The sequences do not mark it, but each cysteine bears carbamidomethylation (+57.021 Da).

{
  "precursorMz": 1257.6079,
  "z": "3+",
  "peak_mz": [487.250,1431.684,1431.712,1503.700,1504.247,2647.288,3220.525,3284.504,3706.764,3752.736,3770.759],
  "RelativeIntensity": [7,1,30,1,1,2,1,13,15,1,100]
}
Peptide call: RYCVRPNSGIIDPGSTVTVSVM(ox)LQPFDYDPNEK - 0.55 / something else - 0.45
Annotation:
y4	487.250
b12	1431.712
b24	2647.288

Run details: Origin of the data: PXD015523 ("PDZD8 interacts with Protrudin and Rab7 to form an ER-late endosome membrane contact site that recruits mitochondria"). Organism: Homo sapiens. The sample: strain: HCT116; material: cells; treatment: DSP crosslinking; extract: immunoprecipitation, on-bead tryptic digest. Digestion: trypsin. Instrument used: Q Exactive Plus. Fragment peaks have been charge-reduced to 1+ wherever their charge could be determined.